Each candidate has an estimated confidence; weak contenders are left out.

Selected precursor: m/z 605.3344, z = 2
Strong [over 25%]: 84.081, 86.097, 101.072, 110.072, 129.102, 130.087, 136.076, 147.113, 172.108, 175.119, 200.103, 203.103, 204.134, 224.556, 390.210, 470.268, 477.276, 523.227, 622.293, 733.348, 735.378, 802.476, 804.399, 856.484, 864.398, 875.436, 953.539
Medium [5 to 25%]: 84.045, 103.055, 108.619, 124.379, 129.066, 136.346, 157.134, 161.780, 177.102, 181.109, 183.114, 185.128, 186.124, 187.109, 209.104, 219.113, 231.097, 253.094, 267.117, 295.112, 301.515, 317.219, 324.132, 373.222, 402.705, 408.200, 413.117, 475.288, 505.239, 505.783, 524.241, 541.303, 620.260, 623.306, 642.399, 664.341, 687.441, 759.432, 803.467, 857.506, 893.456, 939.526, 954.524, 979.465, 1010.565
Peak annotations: 147.11 [y1 +K], 204.13 [y2 +G], 317.22 [y3 +L], 475.29 [y5 +SA], 687.44 [y7 +VL], 802.48 [y8 +D], 939.53 [y9 +H], 470.27 [y9^2], 1010.57 [y10 +A], 505.78 [y10^2], 541.30 [y11^2 +A], 129.07 [b1 +(+57.02)-A], 200.10 [b2 +A], 408.20 [b4 +AH], 523.23 [b5 +D], 622.29 [b6 +V], 735.38 [b7 +L], 893.46 [b9 +SA], 129.10 [y1-18], 130.09 [y1-17], 186.12 [y2-18], 187.11 [y2-17], 804.40 [b8-18], 402.71 [b8-18^2], 875.44 [b9-18], 101.07 [a1], 172.11 [a2], 157.13 [int(AL-28)], 181.11 [int(AH-28)], 185.13 [int(AL)], 209.10 [int(AH)], 253.09 [int(HD)], 324.13 [int(AHD)], 84.08 [immonium K-17], 86.10 [immonium L/I], 110.07 [immonium H]
Peptide candidates: {"(+57.02)-AAAHDVLSALGK": "90%"}
Elemental formula: C52H88N16O17
Error: +2.4 ppm
Intensity explained: 63%
Cleavages seen: 10 of 11
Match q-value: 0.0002
Measured neutral mass: 1208.654 Da
Order not fixed by the main ion series: S8-A9

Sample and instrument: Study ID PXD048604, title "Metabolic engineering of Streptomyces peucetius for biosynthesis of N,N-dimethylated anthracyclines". The sample was obtained from Streptomyces peucetius subsp. caesius. Digestion of the proteins employed trypsin. Tandem mass spectra were obtained on Q Exactive HF by means of HCD fragmentation.